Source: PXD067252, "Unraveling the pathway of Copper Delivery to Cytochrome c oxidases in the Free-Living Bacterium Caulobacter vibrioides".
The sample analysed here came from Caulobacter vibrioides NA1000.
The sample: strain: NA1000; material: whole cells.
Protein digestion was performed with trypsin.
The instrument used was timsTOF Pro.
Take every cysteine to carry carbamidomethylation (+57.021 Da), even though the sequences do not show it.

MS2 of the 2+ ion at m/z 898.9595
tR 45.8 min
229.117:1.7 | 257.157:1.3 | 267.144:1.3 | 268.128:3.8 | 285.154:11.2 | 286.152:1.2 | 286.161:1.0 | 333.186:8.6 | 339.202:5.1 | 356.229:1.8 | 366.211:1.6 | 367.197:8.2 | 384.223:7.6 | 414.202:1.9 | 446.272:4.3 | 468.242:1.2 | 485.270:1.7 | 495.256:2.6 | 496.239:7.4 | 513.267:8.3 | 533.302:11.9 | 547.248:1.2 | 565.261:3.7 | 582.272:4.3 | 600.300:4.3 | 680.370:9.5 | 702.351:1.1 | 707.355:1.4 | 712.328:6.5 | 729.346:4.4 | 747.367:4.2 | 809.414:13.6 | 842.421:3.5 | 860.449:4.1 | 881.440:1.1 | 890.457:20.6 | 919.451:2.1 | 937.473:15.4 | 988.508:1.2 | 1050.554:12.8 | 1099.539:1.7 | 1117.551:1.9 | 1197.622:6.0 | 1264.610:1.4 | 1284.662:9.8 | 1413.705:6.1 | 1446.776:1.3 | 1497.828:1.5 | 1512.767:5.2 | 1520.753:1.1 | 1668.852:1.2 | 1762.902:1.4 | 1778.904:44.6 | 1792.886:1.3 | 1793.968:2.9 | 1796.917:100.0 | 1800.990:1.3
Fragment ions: [(333.186, "y(3) +GTR"), (446.272, "y(4) +L"), (533.302, "y(5) +S"), (680.370, "y(6) +F"), (809.414, "y(7) +E"), (937.473, "y(8) +Q"), (1050.554, "y(9) +L"), (1197.622, "y(10) +F"), (1284.662, "y(11) +S"), (1413.705, "y(12) +E"), (707.355, "y(12)++"), (1512.767, "y(13) +V"), (1668.852, "y(15) +GV"), (285.154, "b(3) +QGV"), (384.223, "b(4) +V"), (513.267, "b(5) +E"), (600.300, "b(6) +S"), (747.367, "b(7) +F"), (860.449, "b(8) +L"), (988.508, "b(9) +Q"), (1117.551, "b(10) +E"), (1264.610, "b(11) +F"), (919.451, "y(8)-H2O"), (267.144, "b(3)-H2O"), (268.128, "b(3)-NH3"), (366.211, "b(4)-H2O"), (367.197, "b(4)-NH3"), (495.256, "b(5)-H2O"), (496.239, "b(5)-NH3"), (729.346, "b(7)-H2O"), (1099.539, "b(10)-H2O"), (257.157, "a(3)"), (356.229, "a(4)"), (485.270, "a(5)"), (890.457, "parent-NH3++"), (1796.917, "parent"), (229.117, "int VE")]
Call: QGVVESFLQEFSLGTR
Match confidence: 99%
Modifications: none | Chemical formula: C80H125N21O26 | Calculated mass: 1795.9105 Da | Mass error: -3.3 ppm | Bond coverage: 12 of 15 | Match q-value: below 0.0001 | Precursor neutral mass: 1795.904 Da | Residues whose order the peaks leave open: G2-V3, G14-R16